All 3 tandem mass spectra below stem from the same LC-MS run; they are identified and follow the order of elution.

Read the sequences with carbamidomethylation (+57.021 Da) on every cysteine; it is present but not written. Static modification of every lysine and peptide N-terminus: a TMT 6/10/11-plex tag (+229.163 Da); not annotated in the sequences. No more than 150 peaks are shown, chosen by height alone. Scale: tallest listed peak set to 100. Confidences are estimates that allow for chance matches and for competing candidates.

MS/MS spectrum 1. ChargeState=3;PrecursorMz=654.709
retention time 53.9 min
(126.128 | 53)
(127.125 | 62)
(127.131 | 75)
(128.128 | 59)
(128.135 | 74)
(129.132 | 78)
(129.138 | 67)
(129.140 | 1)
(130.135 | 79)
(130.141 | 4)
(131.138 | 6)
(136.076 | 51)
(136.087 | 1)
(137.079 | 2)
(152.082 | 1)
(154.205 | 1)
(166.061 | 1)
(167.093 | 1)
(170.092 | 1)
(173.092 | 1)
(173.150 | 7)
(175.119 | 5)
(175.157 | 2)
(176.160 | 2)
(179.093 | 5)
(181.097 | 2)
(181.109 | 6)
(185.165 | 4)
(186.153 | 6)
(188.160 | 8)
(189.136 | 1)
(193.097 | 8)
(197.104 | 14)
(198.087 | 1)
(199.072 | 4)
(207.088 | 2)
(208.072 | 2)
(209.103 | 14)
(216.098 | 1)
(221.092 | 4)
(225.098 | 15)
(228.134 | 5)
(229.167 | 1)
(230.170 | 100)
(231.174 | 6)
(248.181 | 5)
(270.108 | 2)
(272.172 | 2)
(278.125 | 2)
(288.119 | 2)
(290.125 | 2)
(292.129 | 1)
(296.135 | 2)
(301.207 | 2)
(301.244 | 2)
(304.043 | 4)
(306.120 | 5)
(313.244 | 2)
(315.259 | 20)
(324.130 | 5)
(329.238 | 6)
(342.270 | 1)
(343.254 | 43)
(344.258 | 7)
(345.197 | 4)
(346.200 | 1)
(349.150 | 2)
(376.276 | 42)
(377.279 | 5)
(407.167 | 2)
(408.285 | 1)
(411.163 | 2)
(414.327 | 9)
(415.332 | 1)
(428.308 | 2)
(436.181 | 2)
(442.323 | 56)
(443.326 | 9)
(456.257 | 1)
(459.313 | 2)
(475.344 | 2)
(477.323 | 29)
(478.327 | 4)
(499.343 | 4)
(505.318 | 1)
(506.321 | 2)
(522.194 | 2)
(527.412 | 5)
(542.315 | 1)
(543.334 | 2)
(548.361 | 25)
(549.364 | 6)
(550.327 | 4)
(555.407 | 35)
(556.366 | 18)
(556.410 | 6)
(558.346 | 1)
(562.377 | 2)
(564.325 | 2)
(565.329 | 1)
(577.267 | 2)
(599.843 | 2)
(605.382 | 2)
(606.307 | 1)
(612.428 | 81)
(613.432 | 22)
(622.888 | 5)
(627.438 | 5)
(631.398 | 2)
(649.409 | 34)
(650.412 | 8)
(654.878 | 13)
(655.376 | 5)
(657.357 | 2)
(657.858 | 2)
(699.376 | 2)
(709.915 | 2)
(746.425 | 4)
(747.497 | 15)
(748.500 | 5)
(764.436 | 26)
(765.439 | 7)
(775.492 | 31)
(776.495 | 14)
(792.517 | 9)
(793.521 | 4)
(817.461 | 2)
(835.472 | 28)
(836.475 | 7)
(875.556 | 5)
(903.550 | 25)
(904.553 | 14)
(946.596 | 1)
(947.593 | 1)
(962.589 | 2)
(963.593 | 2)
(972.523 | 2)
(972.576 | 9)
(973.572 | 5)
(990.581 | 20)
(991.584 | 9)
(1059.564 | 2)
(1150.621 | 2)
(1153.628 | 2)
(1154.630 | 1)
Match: IVIGYQSHADTATK [0.99]
Monoisotopic mass: 1961.0988 Da
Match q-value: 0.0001
Stretches of unproven order: none
Peak assignments:
m/z 126.128: reporter ion
m/z 127.125: reporter ion
m/z 127.131: reporter ion
m/z 128.128: reporter ion
m/z 128.135: reporter ion
m/z 129.132: reporter ion
m/z 129.138: reporter ion
m/z 129.140: reporter ion
m/z 130.135: reporter ion
m/z 130.141: reporter ion
m/z 131.138: reporter ion
m/z 136.076: imm(Y)
m/z 137.079: imm(Y) isotope
m/z 173.092: internal TA
m/z 181.109: internal HA-CO
m/z 193.097: internal GY-CO
m/z 197.104: internal SH-CO
m/z 198.087: internal QS-H2O
m/z 207.088: internal SH-H2O
m/z 209.103: internal HA
m/z 216.098: internal QS
m/z 221.092: internal GY
m/z 225.098: internal SH
m/z 230.170: whole tag
m/z 231.174: whole tag isotope
m/z 270.108: internal ADT-H2O
m/z 278.125: internal SHA-H2O
m/z 288.119: internal ADT
m/z 292.129: internal YQ
m/z 296.135: internal SHA
m/z 315.259: a1
m/z 324.130: internal HAD
m/z 343.254: b1
m/z 344.258: b1 isotope
m/z 349.150: internal GYQ
m/z 376.276: y1
m/z 377.279: y1 isotope
m/z 411.163: internal SHAD
m/z 414.327: a2
m/z 415.332: a2 isotope
m/z 436.181: internal GYQS
m/z 442.323: b2
m/z 443.326: b2 isotope
m/z 459.313: y2-H2O
m/z 477.323: y2
m/z 478.327: y2 isotope
m/z 527.412: a3
m/z 548.361: y3
m/z 549.364: y3 isotope
m/z 555.407: b3
m/z 556.410: b3 isotope
m/z 564.325: b8 2+
m/z 599.843: b9 2+
m/z 612.428: b4
m/z 613.432: b4 isotope
m/z 631.398: y4-H2O
m/z 649.409: y4
m/z 650.412: y4 isotope
m/z 657.357: b10 2+
m/z 657.858: b10 2+ isotope
m/z 746.425: y5-H2O
m/z 747.497: a5
m/z 748.500: a5 isotope
m/z 764.436: y5
m/z 765.439: y5 isotope
m/z 775.492: b5
m/z 776.495: b5 isotope
m/z 817.461: y6-H2O
m/z 835.472: y6
m/z 836.475: y6 isotope
m/z 875.556: a6
m/z 903.550: b6
m/z 904.553: b6 isotope
m/z 962.589: a7
m/z 963.593: a7 isotope
m/z 972.523: y7
m/z 972.576: b7-H2O
m/z 973.572: b7-H2O isotope
m/z 990.581: b7
m/z 991.584: b7 isotope
m/z 1059.564: y8

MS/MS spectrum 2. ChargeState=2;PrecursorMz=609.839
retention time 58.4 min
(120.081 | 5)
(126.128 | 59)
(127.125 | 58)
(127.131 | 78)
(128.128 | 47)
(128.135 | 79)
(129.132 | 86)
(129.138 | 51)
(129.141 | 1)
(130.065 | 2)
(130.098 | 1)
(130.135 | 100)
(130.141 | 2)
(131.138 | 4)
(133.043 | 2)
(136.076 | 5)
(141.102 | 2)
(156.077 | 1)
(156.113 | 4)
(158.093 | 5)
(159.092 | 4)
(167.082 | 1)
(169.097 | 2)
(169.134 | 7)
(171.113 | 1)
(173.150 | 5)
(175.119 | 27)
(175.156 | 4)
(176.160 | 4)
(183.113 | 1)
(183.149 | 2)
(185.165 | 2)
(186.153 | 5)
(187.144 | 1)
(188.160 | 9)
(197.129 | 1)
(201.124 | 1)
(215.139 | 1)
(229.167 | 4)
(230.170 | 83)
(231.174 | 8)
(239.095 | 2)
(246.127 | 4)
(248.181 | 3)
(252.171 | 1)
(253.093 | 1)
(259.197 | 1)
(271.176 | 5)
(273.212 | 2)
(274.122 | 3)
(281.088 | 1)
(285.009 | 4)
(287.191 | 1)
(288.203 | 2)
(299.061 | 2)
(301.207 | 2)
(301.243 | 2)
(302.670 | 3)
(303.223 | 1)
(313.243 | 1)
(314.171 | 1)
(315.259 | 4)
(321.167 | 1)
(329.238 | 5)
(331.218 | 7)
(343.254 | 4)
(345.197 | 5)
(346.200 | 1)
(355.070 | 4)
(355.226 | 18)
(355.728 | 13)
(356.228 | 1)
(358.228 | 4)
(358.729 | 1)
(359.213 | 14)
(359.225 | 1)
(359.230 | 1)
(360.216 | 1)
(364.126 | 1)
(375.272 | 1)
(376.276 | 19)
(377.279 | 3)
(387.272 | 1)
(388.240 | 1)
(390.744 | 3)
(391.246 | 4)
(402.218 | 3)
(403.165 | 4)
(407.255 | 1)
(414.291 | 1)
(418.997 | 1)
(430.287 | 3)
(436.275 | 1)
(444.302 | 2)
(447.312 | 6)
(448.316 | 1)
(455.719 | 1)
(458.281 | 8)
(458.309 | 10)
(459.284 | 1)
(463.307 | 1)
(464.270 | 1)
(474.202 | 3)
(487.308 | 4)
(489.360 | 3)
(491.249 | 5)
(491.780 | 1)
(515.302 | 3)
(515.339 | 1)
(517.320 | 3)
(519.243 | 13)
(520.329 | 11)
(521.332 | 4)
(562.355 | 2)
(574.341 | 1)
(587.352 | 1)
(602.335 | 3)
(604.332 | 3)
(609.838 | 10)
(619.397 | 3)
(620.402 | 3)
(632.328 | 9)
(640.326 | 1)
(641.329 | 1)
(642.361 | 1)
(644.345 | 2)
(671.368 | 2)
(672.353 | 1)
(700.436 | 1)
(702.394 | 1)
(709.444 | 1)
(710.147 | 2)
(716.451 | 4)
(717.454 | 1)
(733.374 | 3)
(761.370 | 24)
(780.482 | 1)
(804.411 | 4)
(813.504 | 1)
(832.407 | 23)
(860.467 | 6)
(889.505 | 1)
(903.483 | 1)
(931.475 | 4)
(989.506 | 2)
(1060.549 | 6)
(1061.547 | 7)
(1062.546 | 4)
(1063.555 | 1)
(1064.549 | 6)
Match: ECIEAVIR [0.99]
Monoisotopic mass: 1217.6641 Da
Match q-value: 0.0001
Stretches of unproven order: none
Peak assignments:
m/z 126.128: reporter ion
m/z 127.125: reporter ion
m/z 127.131: reporter ion
m/z 128.128: reporter ion
m/z 128.135: reporter ion
m/z 129.132: reporter ion
m/z 129.138: reporter ion
m/z 129.141: reporter ion
m/z 130.135: reporter ion
m/z 130.141: reporter ion
m/z 131.138: reporter ion
m/z 133.043: imm(C(cam))
m/z 158.093: y1-NH3
m/z 175.119: y1
m/z 230.170: whole tag
m/z 231.174: whole tag isotope
m/z 271.176: y2-NH3
m/z 288.203: y2
m/z 314.171: internal IEA
m/z 331.218: a1
m/z 359.213: b1
m/z 360.216: b1 isotope
m/z 387.272: y3
m/z 403.165: internal CIE
m/z 458.309: y4
m/z 474.202: internal CIEA
m/z 491.249: a2
m/z 519.243: b2
m/z 587.352: y5
m/z 604.332: a3
m/z 609.838: prec 2+
m/z 632.328: b3
m/z 700.436: y6
m/z 733.374: a4
m/z 761.370: b4
m/z 804.411: a5
m/z 832.407: b5
m/z 860.467: y7
m/z 903.483: a6
m/z 931.475: b6

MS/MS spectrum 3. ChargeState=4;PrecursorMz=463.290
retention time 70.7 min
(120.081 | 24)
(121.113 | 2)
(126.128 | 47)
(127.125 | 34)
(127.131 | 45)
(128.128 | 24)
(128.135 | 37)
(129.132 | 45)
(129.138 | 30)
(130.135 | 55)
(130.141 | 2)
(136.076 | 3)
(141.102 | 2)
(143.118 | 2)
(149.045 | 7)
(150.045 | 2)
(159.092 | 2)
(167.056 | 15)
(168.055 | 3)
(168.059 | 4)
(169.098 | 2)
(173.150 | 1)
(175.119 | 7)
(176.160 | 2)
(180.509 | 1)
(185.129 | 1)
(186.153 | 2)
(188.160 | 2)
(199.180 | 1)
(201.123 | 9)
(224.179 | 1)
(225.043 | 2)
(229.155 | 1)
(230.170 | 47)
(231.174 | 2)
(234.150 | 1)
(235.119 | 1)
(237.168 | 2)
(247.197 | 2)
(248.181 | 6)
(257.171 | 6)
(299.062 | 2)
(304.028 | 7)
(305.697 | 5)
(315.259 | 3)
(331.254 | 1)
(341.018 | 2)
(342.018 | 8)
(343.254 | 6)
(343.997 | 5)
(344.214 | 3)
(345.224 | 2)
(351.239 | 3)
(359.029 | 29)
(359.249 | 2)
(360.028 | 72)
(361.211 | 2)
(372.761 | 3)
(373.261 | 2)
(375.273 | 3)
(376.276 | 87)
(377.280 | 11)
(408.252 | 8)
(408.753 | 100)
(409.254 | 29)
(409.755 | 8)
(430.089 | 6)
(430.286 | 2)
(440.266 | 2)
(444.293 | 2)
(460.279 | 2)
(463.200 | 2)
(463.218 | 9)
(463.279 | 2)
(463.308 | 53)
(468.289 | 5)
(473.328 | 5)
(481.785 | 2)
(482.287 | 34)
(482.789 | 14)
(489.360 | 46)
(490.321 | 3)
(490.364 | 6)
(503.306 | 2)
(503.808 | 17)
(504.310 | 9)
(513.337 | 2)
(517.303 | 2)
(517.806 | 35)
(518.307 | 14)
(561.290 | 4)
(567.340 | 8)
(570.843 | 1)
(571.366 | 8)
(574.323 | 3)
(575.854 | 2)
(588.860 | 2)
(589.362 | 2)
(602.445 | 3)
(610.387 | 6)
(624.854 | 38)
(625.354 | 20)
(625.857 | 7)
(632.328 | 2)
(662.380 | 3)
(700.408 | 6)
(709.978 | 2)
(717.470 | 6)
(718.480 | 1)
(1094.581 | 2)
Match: NKDFAVDIIK [0.99]
Monoisotopic mass: 1849.1282 Da
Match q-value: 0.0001
Stretches of unproven order: none
Peak assignments:
m/z 120.081: imm(F)
m/z 126.128: reporter ion
m/z 127.125: reporter ion
m/z 127.131: reporter ion
m/z 128.128: reporter ion
m/z 128.135: reporter ion
m/z 129.132: reporter ion
m/z 129.138: reporter ion
m/z 130.135: reporter ion
m/z 130.141: reporter ion
m/z 230.170: whole tag
m/z 231.174: whole tag isotope
m/z 344.214: b1
m/z 351.239: b2 2+
m/z 359.249: y1-NH3
m/z 376.276: y1
m/z 377.280: y1 isotope
m/z 408.753: b3 2+
m/z 409.254: b3 2+ isotope
m/z 409.755: b3 2+ 2nd isotope
m/z 444.293: y6 2+
m/z 482.287: b4 2+
m/z 482.789: b4 2+ isotope
m/z 489.360: y2
m/z 490.364: y2 isotope
m/z 517.806: b5 2+
m/z 518.307: b5 2+ isotope
m/z 567.340: b6 2+
m/z 602.445: y3
m/z 624.854: b7 2+
m/z 625.354: b7 2+ isotope
m/z 625.857: b7 2+ 2nd isotope
m/z 717.470: y4
m/z 718.480: y4 isotope

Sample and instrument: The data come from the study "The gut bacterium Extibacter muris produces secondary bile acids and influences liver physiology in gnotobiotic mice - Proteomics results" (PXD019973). This one is from Mus musculus. Mice were colonized from birth with the minimal microbiota Oligo-MM with or without Extibacter muris and fed a low-fat or high-fat diet for eight weeks. Liver proteomes were measured by TMT-labelled untargeted proteomics to assess the effect of E. muris colonization. Liver lysed in urea/CHAPS buffer, desalted, TMT-10-plex labelled; nano-UPLC (C18, 150 min gradient) on Q Exactive HF; search against mouse UniProt in ProteomeDiscoverer 2.2. Experimental condition: material: liver. Proteins were digested with trypsin. The instrument used was Q Exactive HF.